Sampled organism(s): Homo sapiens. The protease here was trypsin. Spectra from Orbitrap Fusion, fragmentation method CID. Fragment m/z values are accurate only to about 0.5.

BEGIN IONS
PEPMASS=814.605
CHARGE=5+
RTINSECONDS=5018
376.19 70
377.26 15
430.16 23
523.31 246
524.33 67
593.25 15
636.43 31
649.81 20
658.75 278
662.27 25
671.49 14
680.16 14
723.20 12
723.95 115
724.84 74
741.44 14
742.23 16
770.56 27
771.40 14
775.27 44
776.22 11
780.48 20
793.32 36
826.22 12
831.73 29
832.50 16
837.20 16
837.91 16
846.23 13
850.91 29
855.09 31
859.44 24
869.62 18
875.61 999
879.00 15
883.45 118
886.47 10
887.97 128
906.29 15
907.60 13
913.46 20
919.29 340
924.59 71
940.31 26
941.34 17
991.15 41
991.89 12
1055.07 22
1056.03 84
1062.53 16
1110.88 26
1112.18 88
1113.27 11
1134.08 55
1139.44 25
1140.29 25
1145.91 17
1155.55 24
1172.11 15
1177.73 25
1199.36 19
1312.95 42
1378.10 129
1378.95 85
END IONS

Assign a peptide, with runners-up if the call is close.
(+229.16)-FDTVEDFWALYNHIQLSSNLMPGC(+57.02)DYSLFK(+229.16) (0.99)

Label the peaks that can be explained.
[(658.75, "y9^2"), (523.31, "y2"), (1378.10, "b21^2"), (723.95, "y10^2"), (924.59, "y14^2"), (376.19, "y1"), (524.33, "y2 iso1"), (991.15, "b14^2"), (636.43, "y3"), (1055.07, "b15^2")]

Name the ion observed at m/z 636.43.
The ion at m/z 636.43 is y3, corresponding to the last 3 residues (LFK), charge 1+.